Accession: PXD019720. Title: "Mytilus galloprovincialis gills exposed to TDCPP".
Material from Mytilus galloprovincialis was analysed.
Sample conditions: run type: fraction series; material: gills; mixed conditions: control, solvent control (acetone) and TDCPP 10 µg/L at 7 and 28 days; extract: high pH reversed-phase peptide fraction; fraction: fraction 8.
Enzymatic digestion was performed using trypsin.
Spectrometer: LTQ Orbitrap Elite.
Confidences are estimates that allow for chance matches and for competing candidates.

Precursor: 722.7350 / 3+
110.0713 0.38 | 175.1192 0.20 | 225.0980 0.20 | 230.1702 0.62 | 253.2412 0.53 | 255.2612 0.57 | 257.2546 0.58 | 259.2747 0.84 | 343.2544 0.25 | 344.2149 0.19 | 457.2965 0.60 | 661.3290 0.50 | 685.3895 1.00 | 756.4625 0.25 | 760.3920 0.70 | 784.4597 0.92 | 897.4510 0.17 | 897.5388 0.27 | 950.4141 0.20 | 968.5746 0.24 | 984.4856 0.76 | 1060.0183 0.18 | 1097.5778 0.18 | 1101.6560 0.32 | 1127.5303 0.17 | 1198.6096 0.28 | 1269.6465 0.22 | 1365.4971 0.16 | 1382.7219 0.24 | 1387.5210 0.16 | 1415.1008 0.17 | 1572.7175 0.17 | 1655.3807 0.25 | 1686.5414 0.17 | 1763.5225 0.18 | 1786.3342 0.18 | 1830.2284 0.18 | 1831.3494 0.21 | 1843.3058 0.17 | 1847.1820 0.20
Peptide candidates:
1. (tmt)-NLPMVLATISHVGTEAQR [secure]
Molecular formula: C91[13C]4H161N26[15N]O28S
Monoisotopic mass: 2165.1830 Da
Mass error: +0.1 ppm
Bonds covered: 12 of 17
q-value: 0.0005
Precursor neutral mass: 2165.183 Da
Residues the ladder does not order: P3-M4, G13-Q17
Fragment ions: 110.0713 (Imm-H), 175.1192 (y1), 225.0980 (int(SH)), 230.1702 (intact tag), 344.2149 (b1), 457.2965 (b2), 661.3290 (y6), 685.3895 (b4), 756.4625 (a5), 760.3920 (y7), 784.4597 (b5), 897.4510 (y8), 897.5388 (b6), 968.5746 (b7), 984.4856 (y9), 1097.5778 (y10), 1198.6096 (y11), 1269.6465 (y12), 1382.7219 (y13)